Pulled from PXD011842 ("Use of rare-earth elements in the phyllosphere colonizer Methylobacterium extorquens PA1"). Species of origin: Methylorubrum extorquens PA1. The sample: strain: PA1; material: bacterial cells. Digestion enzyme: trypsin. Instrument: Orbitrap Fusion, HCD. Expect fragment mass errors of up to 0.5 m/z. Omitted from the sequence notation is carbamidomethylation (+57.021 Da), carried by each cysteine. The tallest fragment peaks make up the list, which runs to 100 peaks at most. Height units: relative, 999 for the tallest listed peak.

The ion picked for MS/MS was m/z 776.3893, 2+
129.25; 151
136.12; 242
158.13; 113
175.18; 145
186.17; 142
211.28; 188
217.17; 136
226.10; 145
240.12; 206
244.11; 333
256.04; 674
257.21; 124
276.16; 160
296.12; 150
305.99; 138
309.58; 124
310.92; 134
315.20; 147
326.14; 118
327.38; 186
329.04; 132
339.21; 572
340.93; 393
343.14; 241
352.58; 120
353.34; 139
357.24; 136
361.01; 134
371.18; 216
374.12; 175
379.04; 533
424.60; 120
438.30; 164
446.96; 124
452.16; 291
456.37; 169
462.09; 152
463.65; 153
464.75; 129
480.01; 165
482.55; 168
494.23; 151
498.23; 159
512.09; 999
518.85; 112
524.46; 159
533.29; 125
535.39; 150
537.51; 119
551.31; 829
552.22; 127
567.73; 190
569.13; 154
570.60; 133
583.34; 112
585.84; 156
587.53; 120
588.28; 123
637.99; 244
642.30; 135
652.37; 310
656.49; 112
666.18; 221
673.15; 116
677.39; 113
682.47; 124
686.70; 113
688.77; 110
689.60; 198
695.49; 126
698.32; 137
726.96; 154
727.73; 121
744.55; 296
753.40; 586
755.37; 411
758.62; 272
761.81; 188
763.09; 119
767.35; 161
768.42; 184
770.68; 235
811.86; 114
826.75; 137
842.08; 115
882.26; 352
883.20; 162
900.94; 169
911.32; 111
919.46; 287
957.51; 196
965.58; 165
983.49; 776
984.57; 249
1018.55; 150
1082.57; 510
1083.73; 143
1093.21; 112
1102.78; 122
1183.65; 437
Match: VGVITVTETTGN[Deamidated]GM[Oxidation]R
ID confidence: high, 99%
Mods: deamidation on N12 and oxidation on M14; Monoisotopic mass: 1550.7610 Da; Precursor mass error: +1.9 ppm; Share of listed intensity explained: 28%; Backbone bonds with an ion: 11 of 14; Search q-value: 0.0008; Measured neutral mass: 1550.764 Da; Order taken from the database: G2-V3, N12-M14
Explained peaks: 175.18 y1; 494.23 y4; 551.31 y5; 652.37 y6; 753.40 y7; 882.26 y8; 983.49 y9; 1082.57 y10; 1183.65 y11; 726.96 y14^2; 256.04 b3; 158.13 y1-NH3; 533.29 y5-H2O; 129.25 a2; 552.22 y5+i; 883.20 y8+i; 984.57 y9+i; 1083.73 y10+i